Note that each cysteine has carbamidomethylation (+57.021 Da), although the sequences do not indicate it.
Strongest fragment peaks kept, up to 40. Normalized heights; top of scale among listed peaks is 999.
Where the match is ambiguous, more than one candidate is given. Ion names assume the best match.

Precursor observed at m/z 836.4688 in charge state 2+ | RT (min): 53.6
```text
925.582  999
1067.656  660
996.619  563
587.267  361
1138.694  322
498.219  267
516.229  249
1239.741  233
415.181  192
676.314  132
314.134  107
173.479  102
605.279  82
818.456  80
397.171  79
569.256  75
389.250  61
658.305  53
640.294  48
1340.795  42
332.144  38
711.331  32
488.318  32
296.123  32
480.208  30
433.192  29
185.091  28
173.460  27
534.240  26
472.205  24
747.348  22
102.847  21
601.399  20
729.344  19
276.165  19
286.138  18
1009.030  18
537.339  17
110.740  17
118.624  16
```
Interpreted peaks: y2 276.165; y3 389.250; y4 488.318; y5 601.399; y8 925.582; y9 996.619; y10 1067.656; y11 1138.694; y12 1239.741; y13 1340.795; b3 332.144; b4 433.192; b5 534.240; b6 605.279; b7 676.314; b8 747.348; b3-H2O 314.134; b4-H2O 415.181; b5-H2O 516.229; b6-H2O 587.267; b7-H2O 658.305; b8-H2O 729.344; int PNLLV 537.339
Candidate: (+42.01)-STTTTAAAPNLLVLTR (almost certain)
Modified residues: acetylation on the N-terminus; Calculated mass: 1670.9203 Da; Error: +1.6 ppm; Share of listed intensity explained: 82%; Bonds covered: 10 of 15; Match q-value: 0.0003; Source protein: Phosphoglycerate mutase (gpm1, B6JZG9); Protein positions: 2-17

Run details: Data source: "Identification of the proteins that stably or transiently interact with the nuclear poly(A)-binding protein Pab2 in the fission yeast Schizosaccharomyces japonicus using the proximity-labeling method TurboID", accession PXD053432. Sample organism: Schizosaccharomyces japonicus. The sample: material: vegetative cells; genotype: Pab2-TurboID fusion; treatment: bait: Pab2-TurboID proximity labeling; extract: streptavidin enrichment of biotinylated proteins. Proteolytic enzyme: trypsin. MS instrument: Orbitrap Fusion | fragmentation: HCD.